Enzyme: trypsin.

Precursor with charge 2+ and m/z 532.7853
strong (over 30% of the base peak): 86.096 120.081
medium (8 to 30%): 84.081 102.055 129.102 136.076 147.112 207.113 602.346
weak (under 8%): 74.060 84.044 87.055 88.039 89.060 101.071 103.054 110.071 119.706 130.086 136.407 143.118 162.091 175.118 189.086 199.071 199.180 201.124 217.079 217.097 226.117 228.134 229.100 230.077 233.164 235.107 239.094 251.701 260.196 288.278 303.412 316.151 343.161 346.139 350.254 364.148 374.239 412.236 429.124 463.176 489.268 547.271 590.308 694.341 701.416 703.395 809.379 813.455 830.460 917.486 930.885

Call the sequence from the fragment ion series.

Taking the precursor at m/z 532.7853 with its charge of 2+, we get a neutral mass of 1063.556 Da.

Reading from the C-terminal end, the y series starts at water plus a proton (19.018):
y1 147.112: +128.094 = K
y2 260.196: +113.084 = L/I
y3 374.239: +114.043 = N
y4 489.268: +115.029 = D
y5 602.346: +113.078 = L/I
y6 701.416: +99.070 = V
y7 830.460: +129.044 = E
y8 917.486: +87.026 = S
Step from the final y ion to the whole peptide (MH+): 147.08 = F

b ladder from the N-terminus, baseline proton = 1.007:
b2 235.107: +234.100 = tentatively A + Y, or F + S, or H + P, order unknown
b3 364.148: +129.041 = E

The peptide matched here is FSEVLDNLK; its mass is calculated as 1063.555 Da. These steps cannot tell L from I.

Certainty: secure
Explained peaks:
y1	147.112
y2	260.196
y3	374.239
y4	489.268
y5	602.346
y6	701.416
y7	830.460
y8	917.486
b2	235.107
b3	364.148
y1-H2O	129.102
y1-NH3	130.086
b2-H2O	217.097
b3-H2O	346.139
a2	207.113
int SE-CO	189.086
int SE-H2O	199.071
int SE	217.079
int NL	228.134
int DN	230.077
int SEV	316.151
int LDN	343.161
imm E-H2O	84.044
imm K-NH3	84.081
imm L/I	86.096
imm N	87.055
imm D	88.039
imm E	102.055
imm F	120.081